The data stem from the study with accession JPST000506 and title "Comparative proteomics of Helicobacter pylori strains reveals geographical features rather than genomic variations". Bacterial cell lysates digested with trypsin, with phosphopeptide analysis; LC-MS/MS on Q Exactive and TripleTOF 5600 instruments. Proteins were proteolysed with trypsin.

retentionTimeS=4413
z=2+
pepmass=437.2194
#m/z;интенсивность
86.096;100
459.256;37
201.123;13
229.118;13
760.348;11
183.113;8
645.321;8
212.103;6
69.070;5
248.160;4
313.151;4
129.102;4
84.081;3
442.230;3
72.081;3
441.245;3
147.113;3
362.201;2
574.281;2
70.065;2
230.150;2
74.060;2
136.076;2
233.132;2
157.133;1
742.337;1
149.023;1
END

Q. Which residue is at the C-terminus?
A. K, lysine.

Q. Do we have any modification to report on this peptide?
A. No.

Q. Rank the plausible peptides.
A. IDADPNTK (99%)

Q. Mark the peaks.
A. 70.065 (immonium P), 74.060 (immonium T), 84.081 (immonium K-NH3), 86.096 (immonium L/I), 129.102 (y1-H2O), 147.113 (y1), 201.123 (a2), 212.103 (internal-PN), 229.118 (b2), 230.150 (y2-H2O), 248.160 (y2), 313.151 (internal-PNT), 362.201 (y3), 441.245 (y4-H2O), 442.230 (y4-NH3), 459.256 (y4), 574.281 (y5), 645.321 (y6), 742.337 (y7-H2O), 760.348 (y7)

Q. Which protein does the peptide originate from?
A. Polyisoprenoid-binding protein (HK440_07125, A0A0J8GYW4, Helicobacter pylori), residues 52 to 59; it is shared, with other genes numbering 24.

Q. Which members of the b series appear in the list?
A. b2.

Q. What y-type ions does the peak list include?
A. y1, y2, y3, y4, y5, y6 and y7.